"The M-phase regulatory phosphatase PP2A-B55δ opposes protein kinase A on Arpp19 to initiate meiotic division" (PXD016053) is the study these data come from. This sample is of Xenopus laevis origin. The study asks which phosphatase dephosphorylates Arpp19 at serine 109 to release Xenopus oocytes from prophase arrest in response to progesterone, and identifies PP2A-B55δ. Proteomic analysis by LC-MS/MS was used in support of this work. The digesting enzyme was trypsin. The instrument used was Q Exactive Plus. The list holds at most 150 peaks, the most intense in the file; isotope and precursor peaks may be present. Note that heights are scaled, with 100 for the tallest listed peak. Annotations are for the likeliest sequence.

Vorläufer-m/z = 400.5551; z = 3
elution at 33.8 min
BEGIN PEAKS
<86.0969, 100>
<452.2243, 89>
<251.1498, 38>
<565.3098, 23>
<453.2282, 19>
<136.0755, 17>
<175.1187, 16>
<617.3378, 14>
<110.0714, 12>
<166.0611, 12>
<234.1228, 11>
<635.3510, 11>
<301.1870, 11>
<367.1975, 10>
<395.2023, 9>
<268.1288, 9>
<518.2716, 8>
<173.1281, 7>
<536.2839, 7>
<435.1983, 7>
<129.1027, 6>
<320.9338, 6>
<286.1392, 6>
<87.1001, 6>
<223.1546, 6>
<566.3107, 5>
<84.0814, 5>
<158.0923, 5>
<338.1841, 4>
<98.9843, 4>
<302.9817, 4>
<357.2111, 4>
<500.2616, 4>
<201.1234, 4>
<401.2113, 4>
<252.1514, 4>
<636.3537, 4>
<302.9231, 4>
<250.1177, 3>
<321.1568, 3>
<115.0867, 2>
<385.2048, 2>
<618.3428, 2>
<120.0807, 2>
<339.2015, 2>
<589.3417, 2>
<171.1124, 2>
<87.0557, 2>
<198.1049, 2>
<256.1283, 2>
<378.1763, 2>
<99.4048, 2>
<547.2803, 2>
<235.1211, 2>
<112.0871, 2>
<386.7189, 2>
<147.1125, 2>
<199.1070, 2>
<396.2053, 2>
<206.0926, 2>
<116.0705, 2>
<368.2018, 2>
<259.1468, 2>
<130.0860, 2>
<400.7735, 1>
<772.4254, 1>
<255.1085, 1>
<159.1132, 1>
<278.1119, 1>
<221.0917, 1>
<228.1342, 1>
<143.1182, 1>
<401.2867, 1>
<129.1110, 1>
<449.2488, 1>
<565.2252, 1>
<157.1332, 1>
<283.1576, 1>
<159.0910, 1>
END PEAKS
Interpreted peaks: 175.12 (y1 +R), 338.18 (y2 +Y), 395.20 (y3 +G), 198.10 (y3²⁺), 452.22 (y4 +G), 565.31 (y5 +I), 283.16 (y5²⁺), 251.15 (b2 +IH), 449.25 (b4 +PT), 536.28 (b5 +S), 635.35 (b6 +V), 158.09 (y1-NH3), 321.16 (y2-NH3), 378.18 (y3-NH3), 435.20 (y4-NH3), 518.27 (b5-H2O), 617.34 (b6-H2O), 223.15 (a2), 143.12 (int(IG-CO)), 171.11 (int(IG)), 199.11 (int(PT)), 221.09 (int(GY)), 228.13 (int(IGG)), 268.13 (int(PTS-H2O)), 278.11 (int(GGY)), 286.14 (int(PTS)), 357.21 (int(SVIG)), 385.20 (int(PTSV)), 86.10 (imm(L/I)), 110.07 (imm(H)), 112.09 (imm(R-NH3)), 136.08 (imm(Y)), 87.10 (imm(L/I) isotope), 252.15 (b2 isotope), 396.21 (y3 isotope), 453.23 (y4 isotope), 566.31 (y5 isotope), 618.34 (b6-H2O isotope), 636.35 (b6 isotope)
Leading candidate: IHPTSVIGGYR - 99%
Mods: none | Precursor error: -2.0 ppm | Bonds covered: 8 of 10 | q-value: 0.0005 | Order not fixed by the main ion series: I1-H2, P3-T4